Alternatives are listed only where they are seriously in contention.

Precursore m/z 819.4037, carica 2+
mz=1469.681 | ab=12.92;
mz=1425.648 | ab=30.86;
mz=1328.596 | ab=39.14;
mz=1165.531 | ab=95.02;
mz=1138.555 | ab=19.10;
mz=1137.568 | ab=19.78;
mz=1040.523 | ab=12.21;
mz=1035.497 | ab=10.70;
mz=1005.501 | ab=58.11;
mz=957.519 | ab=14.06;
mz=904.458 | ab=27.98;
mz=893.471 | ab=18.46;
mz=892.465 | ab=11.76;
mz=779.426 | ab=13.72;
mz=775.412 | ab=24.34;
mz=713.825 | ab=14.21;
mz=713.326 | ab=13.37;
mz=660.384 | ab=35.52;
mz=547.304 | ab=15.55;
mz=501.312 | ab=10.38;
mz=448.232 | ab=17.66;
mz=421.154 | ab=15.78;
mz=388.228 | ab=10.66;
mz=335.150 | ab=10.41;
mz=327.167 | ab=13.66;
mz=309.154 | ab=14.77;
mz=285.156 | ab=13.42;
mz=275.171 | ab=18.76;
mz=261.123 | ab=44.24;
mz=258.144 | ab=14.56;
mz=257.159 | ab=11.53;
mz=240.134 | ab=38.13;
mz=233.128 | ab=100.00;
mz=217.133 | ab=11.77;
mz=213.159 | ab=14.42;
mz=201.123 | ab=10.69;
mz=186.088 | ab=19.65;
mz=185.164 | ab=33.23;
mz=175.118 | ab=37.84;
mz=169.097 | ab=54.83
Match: VLPYC(+57.02)TEDLVLC(+57.02)R, probability 0.99
Modified residues: carbamidomethylation on C5 and carbamidomethylation on C12 | Molecular formula: C71H116N18O22S2 | Share of listed intensity explained: 63% | Organism: Cupriavidus metallidurans | Observed mass: 1636.793 Da | Order taken from the database: V1-L2
Marked peaks:
y1 175.118
a2 185.164
b2 213.159
int PY-CO 233.128
int PY 261.123
y2 335.150
int PYC(+57.02) 421.154
y3 448.232
y4 547.304
y5 660.384
y11++ 713.326
y11++ M+1 713.825
y6 775.412
y7 904.458
y8 1005.501
y9 1165.531
y10 1328.596
y11 1425.648

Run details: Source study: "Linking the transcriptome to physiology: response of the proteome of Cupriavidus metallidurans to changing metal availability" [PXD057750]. organism=Cupriavidus metallidurans CH34. Sample details: medium: Tris-buffered mineral salt medium with sodium gluconate. The proteins underwent trypsin digestion. Tandem mass spectra were obtained on Orbitrap Exploris 480 by means of HCD fragmentation.